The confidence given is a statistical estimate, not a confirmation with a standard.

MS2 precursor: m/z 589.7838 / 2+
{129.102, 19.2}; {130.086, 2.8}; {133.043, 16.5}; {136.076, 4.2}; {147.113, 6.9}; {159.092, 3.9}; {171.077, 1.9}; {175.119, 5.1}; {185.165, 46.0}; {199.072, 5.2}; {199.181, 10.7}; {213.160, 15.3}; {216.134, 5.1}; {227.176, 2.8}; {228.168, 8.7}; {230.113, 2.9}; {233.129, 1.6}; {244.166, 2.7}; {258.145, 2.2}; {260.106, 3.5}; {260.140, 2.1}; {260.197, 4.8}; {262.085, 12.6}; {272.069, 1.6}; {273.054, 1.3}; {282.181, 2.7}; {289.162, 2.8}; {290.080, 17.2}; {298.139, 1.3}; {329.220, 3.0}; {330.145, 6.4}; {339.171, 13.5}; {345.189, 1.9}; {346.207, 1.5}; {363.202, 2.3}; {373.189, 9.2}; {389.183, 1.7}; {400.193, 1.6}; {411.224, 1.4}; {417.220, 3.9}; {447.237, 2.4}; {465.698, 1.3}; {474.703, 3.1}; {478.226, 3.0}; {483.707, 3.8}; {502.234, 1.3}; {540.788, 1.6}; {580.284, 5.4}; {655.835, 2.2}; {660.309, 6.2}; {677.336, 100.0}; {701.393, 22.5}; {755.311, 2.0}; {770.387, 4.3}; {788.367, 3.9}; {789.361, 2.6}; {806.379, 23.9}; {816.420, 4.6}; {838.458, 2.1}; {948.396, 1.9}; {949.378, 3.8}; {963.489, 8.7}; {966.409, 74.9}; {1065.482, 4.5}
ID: LVC[+57.0215]EPYQNR (0.99)
Molecular formula: C50H79N15O16S
Monoisotopic mass: 1177.5550 Da
Explained intensity: 70%
Backbone bonds with an ion: 8 of 8
Taxon: Equus caballus
Residues whose order the peaks leave open: none
Assignments: y1 at 175.119 | y2 at 289.162 | y3 at 417.220 | y4 at 580.284 | y5 at 677.336 | y5^2+ at 339.171 | y6 at 806.379 | y7 at 966.409 | y7^2+ at 483.707 | y8 at 1065.482 | b2 at 213.160 | b3 at 373.189 | b4 at 502.234 | y3-NH3 at 400.193 | y5-NH3 at 660.309 | y6-H2O at 788.367 | y7-H2O at 948.396 | y7-NH3 at 949.378 | y7-H2O^2+ at 474.703 | a2 at 185.165 | int VC[+57.0215] at 260.106 | int C[+57.0215]E-CO at 262.085 | int C[+57.0215]E-H2O at 272.069 | int C[+57.0215]E at 290.080 | int PYQ at 389.183 | C(cam) immonium at 133.043 | Y immonium at 136.076
Looks chimeric with: SKFDPSLTQR/2 at m/z 589.81, with b2 at 216.134 | b3 at 363.202 | b4 at 478.226 | y6 at 701.393 | y7 at 816.420 | y8 at 963.489

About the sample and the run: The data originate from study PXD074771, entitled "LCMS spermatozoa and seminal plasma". The sample derives from Equus caballus. Sample conditions: material: seminal plasma. Cleavage enzyme: trypsin. Spectra from Q Exactive HF, fragmentation method HCD.